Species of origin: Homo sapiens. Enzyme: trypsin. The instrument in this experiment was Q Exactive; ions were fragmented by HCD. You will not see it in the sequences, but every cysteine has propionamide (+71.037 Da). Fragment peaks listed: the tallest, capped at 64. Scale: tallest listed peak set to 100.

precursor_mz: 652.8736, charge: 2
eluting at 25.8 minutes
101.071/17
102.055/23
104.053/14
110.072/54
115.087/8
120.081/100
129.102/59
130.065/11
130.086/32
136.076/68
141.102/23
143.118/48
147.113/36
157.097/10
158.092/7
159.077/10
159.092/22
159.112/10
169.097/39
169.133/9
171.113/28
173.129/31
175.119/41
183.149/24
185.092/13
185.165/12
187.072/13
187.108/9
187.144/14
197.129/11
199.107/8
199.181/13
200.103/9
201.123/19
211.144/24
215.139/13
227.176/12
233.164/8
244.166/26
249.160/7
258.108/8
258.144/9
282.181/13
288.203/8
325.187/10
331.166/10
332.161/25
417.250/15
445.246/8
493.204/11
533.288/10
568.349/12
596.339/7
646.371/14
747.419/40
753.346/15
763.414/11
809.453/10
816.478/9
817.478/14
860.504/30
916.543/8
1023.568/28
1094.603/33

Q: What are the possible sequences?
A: LPAYLTIQMVR
Probability: 0.99

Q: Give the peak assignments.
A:
* 101.071 = immonium Q
* 104.053 = immonium M
* 136.076 = immonium Y
* 158.092 = y1-NH3
* 175.119 = y1
* 183.149 = a2
* 211.144 = b2
* 282.181 = b3
* 332.161 = int PAY
* 417.250 = a4
* 445.246 = b4
* 533.288 = y4
* 596.339 = y10^2
* 646.371 = y5
* 747.419 = y6
* 860.504 = y7
* 1023.568 = y8
* 1094.603 = y9

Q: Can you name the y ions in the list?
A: y1, y4, y5, y6, y7, y8, y9 and y10.

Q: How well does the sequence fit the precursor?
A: That is an error of +0.3 ppm, since the calculated m/z is 652.8734.

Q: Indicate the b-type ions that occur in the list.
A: b2, b3 and b4.